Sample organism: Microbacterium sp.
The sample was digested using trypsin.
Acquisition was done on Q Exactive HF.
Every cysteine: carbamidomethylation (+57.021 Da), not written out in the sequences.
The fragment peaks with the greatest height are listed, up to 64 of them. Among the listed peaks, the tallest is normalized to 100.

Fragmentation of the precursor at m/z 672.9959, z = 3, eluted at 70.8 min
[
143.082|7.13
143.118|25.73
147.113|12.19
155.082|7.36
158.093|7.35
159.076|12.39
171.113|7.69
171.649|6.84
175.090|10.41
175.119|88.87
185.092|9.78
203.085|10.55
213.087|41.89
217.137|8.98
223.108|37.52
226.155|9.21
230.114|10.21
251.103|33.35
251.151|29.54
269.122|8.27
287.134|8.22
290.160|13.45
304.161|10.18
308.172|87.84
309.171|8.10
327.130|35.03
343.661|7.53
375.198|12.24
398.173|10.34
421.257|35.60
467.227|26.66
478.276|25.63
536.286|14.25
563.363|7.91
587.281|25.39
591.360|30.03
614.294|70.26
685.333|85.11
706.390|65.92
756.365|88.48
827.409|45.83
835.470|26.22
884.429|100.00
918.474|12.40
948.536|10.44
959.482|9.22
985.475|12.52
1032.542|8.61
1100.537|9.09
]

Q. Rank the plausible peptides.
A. GLHLGIDPDNTGAAAFYER - high, 99%

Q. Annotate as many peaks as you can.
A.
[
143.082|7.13 [internal AA]
143.118|25.73 [a2]
147.113|12.19 [?]
155.082|7.36 [?]
158.093|7.35 [y1-NH3]
159.076|12.39 [internal TG]
171.113|7.69 [b2]
171.649|6.84 [?]
175.090|10.41 [?]
175.119|88.87 [y1]
185.092|9.78 [internal DP-CO]
203.085|10.55 [?]
213.087|41.89 [internal DP]
217.137|8.98 [?]
223.108|37.52 [?]
226.155|9.21 [?]
230.114|10.21 [internal TGA]
251.103|33.35 [?]
251.151|29.54 [internal LH]
269.122|8.27 [?]
287.134|8.22 [y2-NH3]
290.160|13.45 [b3-H2O]
304.161|10.18 [y2]
308.172|87.84 [b3]
309.171|8.10 [?]
327.130|35.03 [internal PDN]
343.661|7.53 [?]
375.198|12.24 [?]
398.173|10.34 [?]
421.257|35.60 [b4]
467.227|26.66 [y3]
478.276|25.63 [b5]
536.286|14.25 [?]
563.363|7.91 [a6]
587.281|25.39 [b12-NH3^2+]
591.360|30.03 [b6]
614.294|70.26 [y4]
685.333|85.11 [y5]
706.390|65.92 [b7]
756.365|88.48 [y6]
827.409|45.83 [y7]
835.470|26.22 [?]
884.429|100.00 [y8]
918.474|12.40 [b9]
948.536|10.44 [?]
959.482|9.22 [?]
985.475|12.52 [y9]
1032.542|8.61 [?]
1100.537|9.09 [?]
]

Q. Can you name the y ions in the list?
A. y1, y2, y3, y4, y5, y6, y7, y8 and y9.

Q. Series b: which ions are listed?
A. b2, b3, b4, b5, b6, b7 and b9.

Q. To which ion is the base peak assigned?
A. Ion y8 is the peak at m/z 884.429: the last 8 residues (GAAAFYER), charge 1+.